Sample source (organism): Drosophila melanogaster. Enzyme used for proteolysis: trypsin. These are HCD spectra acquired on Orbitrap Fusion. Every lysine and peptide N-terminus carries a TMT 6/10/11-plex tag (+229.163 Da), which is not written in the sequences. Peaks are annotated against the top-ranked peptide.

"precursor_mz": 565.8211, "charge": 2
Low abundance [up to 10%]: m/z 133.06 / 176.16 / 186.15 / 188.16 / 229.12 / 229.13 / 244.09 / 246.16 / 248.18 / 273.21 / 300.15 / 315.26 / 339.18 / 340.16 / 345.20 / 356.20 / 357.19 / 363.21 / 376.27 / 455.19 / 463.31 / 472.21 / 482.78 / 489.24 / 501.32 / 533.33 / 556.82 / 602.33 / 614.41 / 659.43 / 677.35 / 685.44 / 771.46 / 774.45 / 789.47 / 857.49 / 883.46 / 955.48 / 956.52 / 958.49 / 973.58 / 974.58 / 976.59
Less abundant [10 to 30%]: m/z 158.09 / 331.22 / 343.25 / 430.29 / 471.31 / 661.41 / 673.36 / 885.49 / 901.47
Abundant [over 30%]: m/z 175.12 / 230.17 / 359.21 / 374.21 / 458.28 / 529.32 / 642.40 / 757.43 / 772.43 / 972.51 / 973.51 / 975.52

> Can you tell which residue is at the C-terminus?
The residue is arginine (R).

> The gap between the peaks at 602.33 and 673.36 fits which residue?
It works out to 71.03, which fits alanine (A) (residue mass 71.04).

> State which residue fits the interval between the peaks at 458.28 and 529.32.
The match is alanine (A): gap 71.04, residue mass 71.04.

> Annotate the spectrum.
{"y3+": 374.21, "b5+": 757.43, "b3+": 529.32, "tag ion": 230.17, "y1+": 175.12, "b1+": 359.21, "y7+": 772.43, "b4+": 642.40, "b2+": 458.28, "a1+": 331.22, "y6+": 673.36, "b6+": 885.49, "y1-NH3+": 158.09, "a2+": 430.29, "y2-NH3+": 229.13, "y3-NH3+": 357.19, "y3-H2O+": 356.20, "a3+": 501.32, "y2+": 246.16, "internal DQ": 244.09, "y4+": 489.24, "y5+": 602.33, "prec-H2O++": 556.82, "a6+": 857.49, "y4-NH3+": 472.21, "a4+": 614.41, "internal LD": 229.12, "internal ALD": 300.15, "b7+": 956.52}

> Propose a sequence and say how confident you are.
EVALDQAR
Certainty: 0.99

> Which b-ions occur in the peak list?
b1, b2, b3, b4, b5, b6 and b7.